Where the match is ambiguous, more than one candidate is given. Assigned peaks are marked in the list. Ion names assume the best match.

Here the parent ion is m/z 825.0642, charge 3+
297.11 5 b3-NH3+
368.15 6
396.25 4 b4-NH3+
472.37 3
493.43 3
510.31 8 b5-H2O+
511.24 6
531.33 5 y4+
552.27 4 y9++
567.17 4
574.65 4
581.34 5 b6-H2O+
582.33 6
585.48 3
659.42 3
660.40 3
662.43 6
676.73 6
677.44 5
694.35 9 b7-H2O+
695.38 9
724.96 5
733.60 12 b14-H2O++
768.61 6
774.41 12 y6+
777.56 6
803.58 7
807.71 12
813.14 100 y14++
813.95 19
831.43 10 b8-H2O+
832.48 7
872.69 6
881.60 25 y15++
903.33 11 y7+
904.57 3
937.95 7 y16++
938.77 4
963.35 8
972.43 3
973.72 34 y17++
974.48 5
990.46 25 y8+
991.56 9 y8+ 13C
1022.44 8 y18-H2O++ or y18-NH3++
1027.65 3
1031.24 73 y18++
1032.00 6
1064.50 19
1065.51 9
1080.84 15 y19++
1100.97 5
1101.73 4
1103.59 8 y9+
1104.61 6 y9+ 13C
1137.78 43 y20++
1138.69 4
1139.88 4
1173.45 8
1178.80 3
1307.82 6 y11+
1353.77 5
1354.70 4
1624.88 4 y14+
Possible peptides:
  QANVDAIHPGYGFLSENEQFAR(+10.01)	very high
Theoretical neutral mass: 2472.1698 Da
Precursor error: +0.4 ppm
Intensity explained: 65%
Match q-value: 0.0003
Species: Staphylococcus aureus
Precursor neutral mass: 2472.171 Da
Stretches of unproven order: Q1-A2, P9-Y11, G12-F13, N17-E18, Q19-R22

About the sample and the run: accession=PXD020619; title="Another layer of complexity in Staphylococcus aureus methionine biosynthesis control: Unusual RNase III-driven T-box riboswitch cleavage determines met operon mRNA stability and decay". Taxon: Staphylococcus aureus subsp. aureus str. Newman. The study examines how a T-box riboswitch and RNase III/RNase J-mediated RNA decay control the methionine biosynthesis operon metICFE-mdh in Staphylococcus aureus. For proteomics, bacteria grown in chemically defined medium without methionine were given methionine and sampled over time, both for label-free protein quantification and for protein half-life determination by a SILAC-style heavy/light arginine and lysine medium switch. Experimental condition: strain: Newman; material: cells; medium: chemically defined medium without methionine; treatment: methionine addition after methionine deprivation; dose: 10 mM methionine. The digesting enzyme was trypsin. The fragment scans are low resolution (about ±0.5 m/z).